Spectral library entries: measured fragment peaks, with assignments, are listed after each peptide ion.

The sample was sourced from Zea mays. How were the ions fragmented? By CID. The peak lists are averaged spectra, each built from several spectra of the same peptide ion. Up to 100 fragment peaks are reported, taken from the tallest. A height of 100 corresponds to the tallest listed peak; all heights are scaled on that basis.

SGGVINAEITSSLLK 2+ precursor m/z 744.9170
273.150: I = 33 a4,
301.145: I = 49 b4,
386.233: I = 15 a5,
414.230: I = 19 b5,
443.246: I = 7,
460.309: I = 10 y4,
483.247: I = 12,
495.243: I = 10,
500.223: I = 7,
511.245: I = 21 b6-NH3,
528.269: I = 19 b6,
547.310: I = 9,
547.337: I = 18 y5,
582.282: I = 14 b7-NH3,
599.308: I = 23 b7,
604.332: I = 10,
648.382: I = 44 y6,
685.303: I = 8,
711.328: I = 13 b8-NH3,
722.898: I = 12,
728.344: I = 15 b8,
735.898: I = 14 precursor-H2O(2+),
737.393: I = 6,
761.465: I = 43 y7,
761.908: I = 9,
763.471: I = 15,
798.390: I = 13,
803.428: I = 18,
840.947: I = 13,
841.416: I = 11,
872.500: I = 9 y8-H2O,
890.508: I = 74 y8,
911.460: I = 5,
914.466: I = 8,
932.469: I = 22,
933.473: I = 27,
961.543: I = 56 y9,
1045.551: I = 15,
1075.587: I = 100 y10,
1086.542: I = 5,
1188.667: I = 35 y11,
1199.652: I = 6
Confidence in the match: 0.99